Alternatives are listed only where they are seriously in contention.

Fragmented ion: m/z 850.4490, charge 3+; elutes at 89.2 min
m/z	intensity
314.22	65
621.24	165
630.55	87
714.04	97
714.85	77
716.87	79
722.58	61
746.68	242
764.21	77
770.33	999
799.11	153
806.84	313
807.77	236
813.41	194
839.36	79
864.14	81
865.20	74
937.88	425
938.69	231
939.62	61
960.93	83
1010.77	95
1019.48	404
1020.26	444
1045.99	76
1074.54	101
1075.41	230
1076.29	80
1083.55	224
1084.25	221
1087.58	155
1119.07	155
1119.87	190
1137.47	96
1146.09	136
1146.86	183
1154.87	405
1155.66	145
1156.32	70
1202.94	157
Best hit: IEAAQYFDGKGEIPREDVATVLK
ID confidence: 90%
Elemental formula: C114H181N29O37 | Calculated mass: 2548.3173 Da | Matched intensity: 30% | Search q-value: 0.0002 | From protein: Uncharacterized protein (NWMN_2048, A0A0H3KI18) | Protein's organism: Staphylococcus aureus | Order not fixed by the main ion series: I1-A3, G9-K10, G11-E12, I13-D17, V18-A19, T20-K23
Peak labels: {"y6": 630.55, "y11^2": 621.24, "y13^2 +GE": 714.04, "y15^2 +GK": 806.84, "y16^2 +D": 864.14, "y17^2 +F": 937.88, "y18^2 +Y": 1019.48, "y19^2 +Q": 1083.55, "y19^3": 722.58, "y20^2 +A": 1119.07, "b3 +IEA": 314.22, "b17^2": 960.93, "b19^2 +VA": 1045.99}

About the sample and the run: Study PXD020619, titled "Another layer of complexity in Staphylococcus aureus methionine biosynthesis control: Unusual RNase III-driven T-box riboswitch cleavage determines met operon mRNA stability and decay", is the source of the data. Derived from Staphylococcus aureus subsp. aureus str. Newman. Sample conditions: strain: Newman; material: cells; medium: chemically defined medium without methionine; treatment: methionine addition after methionine deprivation; dose: 10 mM methionine; time: 60 min after methionine addition; method: Orbitrap Elite, label-free. The peptides come from proteins digested with trypsin. The spectra were recorded with CID fragmentation. Low-resolution MS/MS; allow 0.5 m/z on fragment masses.